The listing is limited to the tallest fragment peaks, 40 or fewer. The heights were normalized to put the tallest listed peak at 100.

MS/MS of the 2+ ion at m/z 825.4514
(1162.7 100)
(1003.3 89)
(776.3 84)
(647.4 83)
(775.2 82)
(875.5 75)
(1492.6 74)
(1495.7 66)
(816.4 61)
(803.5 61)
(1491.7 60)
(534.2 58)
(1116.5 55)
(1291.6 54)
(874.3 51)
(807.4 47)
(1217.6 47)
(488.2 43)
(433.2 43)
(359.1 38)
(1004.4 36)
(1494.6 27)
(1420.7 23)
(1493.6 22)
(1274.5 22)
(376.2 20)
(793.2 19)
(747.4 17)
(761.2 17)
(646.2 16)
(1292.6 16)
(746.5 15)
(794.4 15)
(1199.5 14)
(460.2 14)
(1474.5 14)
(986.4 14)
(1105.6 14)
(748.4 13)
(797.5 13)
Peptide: [TMT6plex]-EEGTEVELTGK[TMT6plex]
Conf.: 0.99
Theoretical neutral mass: 1648.8925 Da
Precursor error: -2.6 ppm
Intensity explained: 66%
Bond coverage: 10 of 10
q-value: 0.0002
Precursor neutral mass: 1648.888 Da
Order not shown by the fragments: none
Peak assignments:
(1162.7 100) <y9>
(1003.3 89) <b7>
(776.3 84) <y5>
(647.4 83) <y4>
(775.2 82) <b5>
(875.5 75) <y6>
(1492.6 74) <none>
(1495.7 66) <none>
(816.4 61) <precursor-H2O++>
(803.5 61) <none>
(1491.7 60) <none>
(534.2 58) <y3>
(1116.5 55) <b8>
(1291.6 54) <y10>
(874.3 51) <b6>
(807.4 47) <none>
(1217.6 47) <b9>
(488.2 43) <b2>
(433.2 43) <y2>
(359.1 38) <b1>
(1004.4 36) <none>
(1494.6 27) <none>
(1420.7 23) <none>
(1493.6 22) <none>
(1274.5 22) <b10>
(376.2 20) <y1>
(793.2 19) <none>
(747.4 17) <none>
(761.2 17) <none>
(646.2 16) <b4>
(1292.6 16) <y10 isotope>
(746.5 15) <none>
(794.4 15) <none>
(1199.5 14) <b9-H2O>
(460.2 14) <a2>
(1474.5 14) <none>
(986.4 14) <none>
(1105.6 14) <y8>
(748.4 13) <none>
(797.5 13) <none>

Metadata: The sample comes from Sus scrofa domesticus. The proteins were cleaved with trypsin. Fragmentation: CID; instrument: Orbitrap Fusion Lumos. Fragment tolerance: 0.5 m/z.